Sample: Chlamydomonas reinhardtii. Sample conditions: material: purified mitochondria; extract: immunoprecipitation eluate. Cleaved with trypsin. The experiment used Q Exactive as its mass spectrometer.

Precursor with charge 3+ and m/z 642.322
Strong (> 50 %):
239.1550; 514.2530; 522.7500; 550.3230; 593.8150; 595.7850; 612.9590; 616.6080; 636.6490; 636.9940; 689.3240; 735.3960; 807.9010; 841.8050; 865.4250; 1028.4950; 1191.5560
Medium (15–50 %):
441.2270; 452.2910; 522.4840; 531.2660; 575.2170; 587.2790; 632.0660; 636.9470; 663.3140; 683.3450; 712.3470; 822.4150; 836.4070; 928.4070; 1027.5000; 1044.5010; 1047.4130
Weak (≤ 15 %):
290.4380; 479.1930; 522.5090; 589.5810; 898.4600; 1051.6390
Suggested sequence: QKLVDQGEYEWINFR, probability 60%
Measured neutral mass: 1923.944 Da
What each peak is: y5 (735.3960), y7 (1027.5000), y7^2+ (514.2530), b8 (898.4600), b9^2+ (531.2660), b10^2+ (595.7850), b4-17 (452.2910), b8-17^2+ (441.2270), b9-17 (1044.5010), b9-17^2+ (522.7500), b10-17^2+ (587.2790), p-17^3+ (636.6490), YEW internal (479.1930)